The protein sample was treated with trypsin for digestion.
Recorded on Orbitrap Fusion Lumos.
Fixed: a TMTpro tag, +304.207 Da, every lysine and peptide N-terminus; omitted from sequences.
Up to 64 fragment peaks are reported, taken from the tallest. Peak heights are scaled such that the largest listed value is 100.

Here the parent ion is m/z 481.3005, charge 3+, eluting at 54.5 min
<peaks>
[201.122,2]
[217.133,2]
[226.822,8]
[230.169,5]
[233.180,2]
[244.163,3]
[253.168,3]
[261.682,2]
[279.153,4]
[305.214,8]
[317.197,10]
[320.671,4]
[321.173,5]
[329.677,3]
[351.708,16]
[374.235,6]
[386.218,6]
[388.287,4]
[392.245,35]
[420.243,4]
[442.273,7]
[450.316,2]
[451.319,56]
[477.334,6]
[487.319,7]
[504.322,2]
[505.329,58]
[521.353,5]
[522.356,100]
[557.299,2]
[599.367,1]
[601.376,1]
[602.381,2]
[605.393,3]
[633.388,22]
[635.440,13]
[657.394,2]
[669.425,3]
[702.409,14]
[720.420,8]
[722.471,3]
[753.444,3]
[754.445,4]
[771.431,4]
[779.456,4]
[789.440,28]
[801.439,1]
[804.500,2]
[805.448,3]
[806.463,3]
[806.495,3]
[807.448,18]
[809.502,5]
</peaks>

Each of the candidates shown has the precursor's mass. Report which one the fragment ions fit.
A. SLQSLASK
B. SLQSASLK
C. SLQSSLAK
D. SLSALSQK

C, namely SLQSSLAK. b and y ions with a match: 7 for A, 7 for B, 11 for C and 3 for D.

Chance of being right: 99%
Peak identities: 201.122 -> internal-SL; 253.168 -> y2-NH3++; 261.682 -> y2++; 305.214 -> cleaved tag; 392.245 -> b1; 451.319 -> y1; 477.334 -> a2; 487.319 -> b2-H2O; 505.329 -> b2; 522.356 -> y2; 605.393 -> a3; 633.388 -> b3; 635.440 -> y3; 702.409 -> b4-H2O; 720.420 -> b4; 722.471 -> y4; 779.456 -> a5; 789.440 -> b5-H2O; 807.448 -> b5; 809.502 -> y5